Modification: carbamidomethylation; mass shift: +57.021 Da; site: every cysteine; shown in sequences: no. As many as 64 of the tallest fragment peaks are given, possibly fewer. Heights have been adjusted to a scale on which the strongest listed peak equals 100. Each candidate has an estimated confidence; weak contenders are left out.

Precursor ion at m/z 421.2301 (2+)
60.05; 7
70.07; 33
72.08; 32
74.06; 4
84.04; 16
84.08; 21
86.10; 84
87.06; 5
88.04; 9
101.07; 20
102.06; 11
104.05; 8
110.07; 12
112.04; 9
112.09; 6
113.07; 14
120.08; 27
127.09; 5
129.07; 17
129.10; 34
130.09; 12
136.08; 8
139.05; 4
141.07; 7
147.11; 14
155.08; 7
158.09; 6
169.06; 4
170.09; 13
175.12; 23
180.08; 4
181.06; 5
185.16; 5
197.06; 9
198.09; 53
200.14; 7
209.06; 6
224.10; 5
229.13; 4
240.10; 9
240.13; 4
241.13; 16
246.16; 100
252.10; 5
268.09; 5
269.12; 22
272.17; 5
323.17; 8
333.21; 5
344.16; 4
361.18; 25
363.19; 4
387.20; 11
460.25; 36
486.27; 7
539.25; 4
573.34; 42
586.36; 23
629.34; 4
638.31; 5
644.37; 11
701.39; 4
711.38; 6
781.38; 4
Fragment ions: {"imm(V)": 72.08, "imm(L/I)": 86.10, "imm(N)": 87.06, "imm(D)": 88.04, "internal GA-CO": 101.07, "imm(R-NH3)": 112.09, "a1": 113.07, "internal GA": 129.07, "b1": 141.07, "y1-NH3": 158.09, "a2": 170.09, "y1": 175.12, "b2-H2O": 180.08, "b2-NH3": 181.06, "b2": 198.09, "y2-NH3": 229.13, "a3": 241.13, "y2": 246.16, "b3-NH3": 252.10, "b3": 269.12, "y3-NH3": 344.16, "y3": 361.18, "y4": 460.25, "y5": 573.34, "y6": 644.37, "y7": 701.39}
Best match: [Delta:H(2)C(2)]-NGALVDAR - 0.85 / other - 0.15
PTMs: an acetaldehyde adduct on the N-terminus | Mass error: +0.3 ppm | Explained intensity: 61% | Cleavages seen: 7 of 7 | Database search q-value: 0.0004 | Taxon: Mus musculus

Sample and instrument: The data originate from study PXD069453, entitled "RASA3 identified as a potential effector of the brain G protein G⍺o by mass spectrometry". Species: Mus musculus. Recorded for this sample: material: whole brain lysate immunoprecipitate; treatment: anti-Gαo IP, GDP; dose: 100 µM nucleotide; extract: gel plug in-gel tryptic digest. Enzymatic digestion was performed using trypsin. Spectra from Q Exactive Plus.